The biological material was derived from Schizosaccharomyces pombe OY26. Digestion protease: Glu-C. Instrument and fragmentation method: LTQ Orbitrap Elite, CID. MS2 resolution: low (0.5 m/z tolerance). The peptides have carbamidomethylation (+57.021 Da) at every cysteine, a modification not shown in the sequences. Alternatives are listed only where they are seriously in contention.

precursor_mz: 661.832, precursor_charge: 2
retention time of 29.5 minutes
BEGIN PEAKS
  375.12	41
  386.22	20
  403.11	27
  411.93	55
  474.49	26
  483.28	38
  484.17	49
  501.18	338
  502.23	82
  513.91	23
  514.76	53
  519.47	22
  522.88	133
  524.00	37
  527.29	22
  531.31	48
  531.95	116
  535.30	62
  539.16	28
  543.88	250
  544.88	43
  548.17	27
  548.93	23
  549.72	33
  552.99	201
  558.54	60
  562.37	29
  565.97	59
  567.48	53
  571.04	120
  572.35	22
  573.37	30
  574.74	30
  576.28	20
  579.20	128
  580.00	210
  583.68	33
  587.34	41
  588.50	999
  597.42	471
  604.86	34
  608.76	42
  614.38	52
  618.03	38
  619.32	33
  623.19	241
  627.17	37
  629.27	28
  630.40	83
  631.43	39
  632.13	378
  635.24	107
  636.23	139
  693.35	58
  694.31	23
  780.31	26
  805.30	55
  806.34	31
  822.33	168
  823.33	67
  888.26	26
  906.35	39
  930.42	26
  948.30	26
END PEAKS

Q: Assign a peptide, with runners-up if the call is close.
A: RASADAGYRRAE - high

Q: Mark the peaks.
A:
y3: 375.12
b4: 386.22
b5-H2O: 483.28
b5-NH3: 484.17
b5: 501.18
b5 isotope: 502.23
y4: 531.31
b10^2+: 552.99
b6: 572.35
b11^2+: 588.50
b7: 629.27
y7: 822.33
y7 isotope: 823.33
b9-H2O: 930.42

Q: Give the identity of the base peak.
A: The peak at m/z 588.50 belongs to b11^2+, i.e. the first 11 residues (RASADAGYRRA), charge 2+.